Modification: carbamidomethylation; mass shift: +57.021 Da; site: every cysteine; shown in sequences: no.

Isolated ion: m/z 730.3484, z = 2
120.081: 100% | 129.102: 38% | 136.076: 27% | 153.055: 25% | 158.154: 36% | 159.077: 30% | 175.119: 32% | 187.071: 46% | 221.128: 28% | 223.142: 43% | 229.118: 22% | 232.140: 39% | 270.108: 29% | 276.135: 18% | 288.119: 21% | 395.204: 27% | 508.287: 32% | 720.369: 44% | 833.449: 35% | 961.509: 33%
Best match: GETFQLM(ox)ELYGR
How sure: 0.99
Modifications: oxidation on M7
Chemical formula: C64H98N16O21S
Intensity explained: 73%
Bond coverage: 6 of 11
Precursor neutral mass: 1458.682 Da
Order not shown by the fragments: G1-E2, F4-E8
Annotation: 120.081: Imm-F, 187.071: b2, 720.369: y6-CH4SO, 232.140: y2, 833.449: y7-CH4SO, 961.509: y8-CH4SO, 508.287: y4, 175.119: y1, 159.077: a2, 270.108: b3-H2O, 395.204: y3, 136.076: Imm-Y, 288.119: b3, 276.135: FQ internal

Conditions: The sample material stems from Rattus norvegicus. Sample details: method: nanoLC-MS/MS, data-dependent acquisition, label-free. Enzyme used for proteolysis: trypsin.